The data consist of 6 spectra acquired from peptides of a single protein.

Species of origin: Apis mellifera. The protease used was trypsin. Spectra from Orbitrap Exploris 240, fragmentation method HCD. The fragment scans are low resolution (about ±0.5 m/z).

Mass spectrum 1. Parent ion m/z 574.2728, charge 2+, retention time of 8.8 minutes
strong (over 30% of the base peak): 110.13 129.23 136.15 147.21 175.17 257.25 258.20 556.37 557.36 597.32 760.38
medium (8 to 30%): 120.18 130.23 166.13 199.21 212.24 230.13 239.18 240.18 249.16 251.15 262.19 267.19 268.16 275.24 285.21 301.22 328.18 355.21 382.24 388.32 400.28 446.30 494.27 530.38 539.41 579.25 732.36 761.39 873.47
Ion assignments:
147.21 → y1 +K
275.24 → y2 +Q
388.32 → y3 +L
267.19 → b2 +HE
382.24 → b3 +D
597.32 → b5 +TN
760.38 → b6 +Y
873.47 → b7 +L
129.23 → y1-H2O
257.25 → y2-H2O
249.16 → b2-H2O
579.25 → b5-H2O
239.18 → a2
732.36 → a6
136.15 → imm Y
761.39 → b6 13C
Top candidate: HEDTNYLQK
Assignment confidence: very strong, 99%

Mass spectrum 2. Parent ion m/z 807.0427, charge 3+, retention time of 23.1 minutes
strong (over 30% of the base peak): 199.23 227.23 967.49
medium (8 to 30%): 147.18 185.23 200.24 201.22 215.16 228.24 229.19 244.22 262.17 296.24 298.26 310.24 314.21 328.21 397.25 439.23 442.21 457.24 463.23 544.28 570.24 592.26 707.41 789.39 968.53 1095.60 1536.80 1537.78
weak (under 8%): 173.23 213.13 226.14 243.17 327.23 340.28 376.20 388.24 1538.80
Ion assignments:
147.18 → y1 +K
262.17 → y2 +D
463.23 → y4 +NS
592.26 → y5 +E
707.41 → y6 +D
967.49 → y8 +PY
1536.80 → y13
227.23 → b2 +LI
340.28 → b3 +I
327.23 → b6^2 +SPE
244.22 → y2-H2O
199.23 → a2
442.21 → y11^3 or b8^2
1095.60 → y9 or b10
968.53 → y8 13C
1537.78 → y13 13C
Top candidate: LIISPETEPDNDKPYDENSDK
Assignment confidence: very strong, 99%

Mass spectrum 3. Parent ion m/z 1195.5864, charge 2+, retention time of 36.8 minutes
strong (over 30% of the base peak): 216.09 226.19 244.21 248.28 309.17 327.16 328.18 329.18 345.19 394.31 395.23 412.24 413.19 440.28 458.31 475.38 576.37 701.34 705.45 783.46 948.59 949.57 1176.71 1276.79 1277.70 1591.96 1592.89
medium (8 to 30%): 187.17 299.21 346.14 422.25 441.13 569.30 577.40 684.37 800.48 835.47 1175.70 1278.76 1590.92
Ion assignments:
248.28 → y2 +TK
475.38 → y4 +NI
576.37 → y5 +T
705.45 → y6 +E
948.59 → y8 +NE
1175.70 → y10 +NI
1276.79 → y11 +T
1590.92 → y14 +SNL
244.21 → b2 +EN
345.19 → b3 +T
458.31 → b4 +I
701.34 → b6 +EN
800.48 → b7 +V
226.19 → b2-H2O
327.16 → b3-H2O
440.28 → b4-H2O
569.30 → b5-H2O
684.37 → b6-NH3
783.46 → b7-NH3
216.09 → a2
441.13 → b4-H2O 13C
Top candidate: ENTIENVSNLTNINEETNITK
Assignment confidence: very strong, 99%

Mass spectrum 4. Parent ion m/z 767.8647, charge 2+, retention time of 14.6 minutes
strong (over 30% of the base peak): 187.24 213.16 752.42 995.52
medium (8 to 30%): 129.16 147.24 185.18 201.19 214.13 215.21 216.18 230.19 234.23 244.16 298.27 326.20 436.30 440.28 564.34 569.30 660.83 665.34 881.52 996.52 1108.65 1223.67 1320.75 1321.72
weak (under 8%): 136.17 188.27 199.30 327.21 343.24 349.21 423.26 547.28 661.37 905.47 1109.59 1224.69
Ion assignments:
147.24 → y1 +K
234.23 → y2 +S
349.21 → y3 +D
436.30 → y4 +S
564.34 → y5 +Q
665.34 → y6 +T
752.42 → y7 +S
881.52 → y8 +E
995.52 → y9 +N
1108.65 → y10 +I
1223.67 → y11 +D
1320.75 → y12 +P
660.83 → y12^2
215.21 → b2 +TL
129.16 → y1-H2O
547.28 → y5-NH3
187.24 → a2
996.52 → y9 13C
1109.59 → y10 13C
1224.69 → y11 13C
1321.72 → y12 13C
Top candidate: TLPDINESTQSDSK
Assignment confidence: very strong, 99%

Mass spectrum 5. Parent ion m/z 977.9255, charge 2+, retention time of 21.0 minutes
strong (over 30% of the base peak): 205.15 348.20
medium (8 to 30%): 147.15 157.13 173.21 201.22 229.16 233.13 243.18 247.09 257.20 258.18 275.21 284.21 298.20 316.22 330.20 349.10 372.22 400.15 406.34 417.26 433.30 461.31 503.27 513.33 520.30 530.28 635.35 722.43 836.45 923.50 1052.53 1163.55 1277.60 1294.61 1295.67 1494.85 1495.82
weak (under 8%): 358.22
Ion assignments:
147.15 → y1 +K
275.21 → y2 +Q
406.34 → y3 +M
520.30 → y4 +N
635.35 → y5 +D
722.43 → y6 +S
836.45 → y7 +N
923.50 → y8 +S
1052.53 → y9 +E
1294.61 → y11 +NQ
1494.85 → y13 +SI
233.13 → b2 +TM
348.20 → b3 +D
461.31 → b4 +I
257.20 → y2-H2O
503.27 → y4-NH3
1163.55 → y10-NH3
1277.60 → y11-NH3
330.20 → b3-H2O
530.28 → b5-H2O
205.15 → a2
433.30 → a4
1295.67 → y11 13C
1495.82 → y13 13C
Top candidate: TMDISINQESNSDNMQK
Assignment confidence: very strong, 99%

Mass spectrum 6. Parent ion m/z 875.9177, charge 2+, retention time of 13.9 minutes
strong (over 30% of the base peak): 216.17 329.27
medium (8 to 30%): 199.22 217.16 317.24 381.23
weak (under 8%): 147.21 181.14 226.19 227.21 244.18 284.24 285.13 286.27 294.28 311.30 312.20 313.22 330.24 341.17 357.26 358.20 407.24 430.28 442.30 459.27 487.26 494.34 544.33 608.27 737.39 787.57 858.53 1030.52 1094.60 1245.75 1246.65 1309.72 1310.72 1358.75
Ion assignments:
147.21 → y1 +K
294.28 → y2 +M[Oxidation]
381.23 → y3 +S
494.34 → y4 +I
608.27 → y5 +N
737.39 → y6 +E
1094.60 → y9 +NEN
1309.72 → y11 +SQ
216.17 → b2 +SQ
329.27 → b3 +I
442.30 → b4 +L
199.22 → b2-NH3
311.30 → b3-H2O
312.20 → b3-NH3
1310.72 → y11 13C
Top candidate: SQILSQNENENISM[Oxidation]K
Assignment confidence: very strong, 99%

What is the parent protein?
Leucine-rich repeat-containing protein DDB_G0290503 (LOC113219404, A0A7M7SSA8).